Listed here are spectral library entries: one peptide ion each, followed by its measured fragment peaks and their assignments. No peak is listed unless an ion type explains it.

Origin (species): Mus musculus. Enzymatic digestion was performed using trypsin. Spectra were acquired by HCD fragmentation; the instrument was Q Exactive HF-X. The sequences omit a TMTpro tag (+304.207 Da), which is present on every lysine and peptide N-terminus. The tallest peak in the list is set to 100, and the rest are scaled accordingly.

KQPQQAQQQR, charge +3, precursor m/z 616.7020
983.507 : 100 y8, 175.120 : 46 y1, 1111.566 : 42 y9, 433.295 : 34 b2(2+), 758.395 : 21 y6, 630.336 : 15 y5, 609.881 : 14 b5(2+), 369.266 : 13 b1(2+), 158.093 : 12 y1-NH3, 1094.541 : 11 y9-NH3,
886.454 : 11 y7, 709.429 : 10 b7(2+), 559.296 : 10 y4, 545.852 : 10 b4(2+), 645.400 : 9 b6(2+), 112.088 : 9 imm R-NH3, 431.239 : 9 y3, 611.023 : 9 precursor-NH3(3+), 966.481 : 9 y8-NH3, 354.179 : 8 int(QPQ),
303.180 : 7 y2, 286.153 : 7 y2-NH3, 414.212 : 6 y3-NH3
Reliability: 0.99